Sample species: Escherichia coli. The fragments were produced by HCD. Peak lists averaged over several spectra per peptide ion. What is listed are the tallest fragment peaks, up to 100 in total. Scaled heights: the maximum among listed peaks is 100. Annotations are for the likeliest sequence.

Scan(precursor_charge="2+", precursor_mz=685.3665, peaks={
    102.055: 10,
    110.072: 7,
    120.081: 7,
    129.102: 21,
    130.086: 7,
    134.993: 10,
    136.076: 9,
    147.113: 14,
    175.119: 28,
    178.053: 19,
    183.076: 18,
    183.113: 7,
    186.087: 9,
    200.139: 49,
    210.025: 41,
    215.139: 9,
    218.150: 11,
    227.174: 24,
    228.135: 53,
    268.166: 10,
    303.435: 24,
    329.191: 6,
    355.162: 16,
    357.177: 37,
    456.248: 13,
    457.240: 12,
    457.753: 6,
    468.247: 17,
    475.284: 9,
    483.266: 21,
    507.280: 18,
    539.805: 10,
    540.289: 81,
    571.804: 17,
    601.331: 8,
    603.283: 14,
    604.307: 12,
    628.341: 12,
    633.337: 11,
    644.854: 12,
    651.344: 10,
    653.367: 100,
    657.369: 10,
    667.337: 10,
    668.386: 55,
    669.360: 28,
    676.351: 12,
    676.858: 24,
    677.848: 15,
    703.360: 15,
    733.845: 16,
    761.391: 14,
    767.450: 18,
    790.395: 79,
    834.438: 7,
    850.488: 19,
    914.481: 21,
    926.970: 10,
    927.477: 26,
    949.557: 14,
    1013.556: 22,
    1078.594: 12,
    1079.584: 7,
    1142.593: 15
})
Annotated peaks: y1 +R (175.119), y3 +PG (329.191), y5 +PG (483.266), y6 +G (540.289), y7 +K (668.386), y8 +V (767.450), y9 +M(ox) (914.481), y9++ (457.753), y10 +V (1013.556), y10++ (507.280), y11 +E (1142.593), y11++ (571.804), y12++ +L (628.341), b2 +NL (228.135), b3 +E (357.177), b4 +V (456.248), b5 +M(ox) (603.283), y7-NH3 (651.344), y9-CH4SO (850.488), y10-CH4SO (949.557), y10-CH4SO++ (475.284), y11-CH4SO (1078.594), y11-CH4SO++ (539.805), a2 (200.139), p-CH4SO++ (653.367), p-H2O++ (676.351), p-NH3++ (676.858), immonium E (102.055), y11-CH4SO iso1 (1079.584)
Likeliest peptide: NLEVM(ox)VKGPGPGR 0.99
PTMs: oxidation on M5
Chemical formula: C58H100N18O18S
Explained intensity: 56%
Organism: Escherichia coli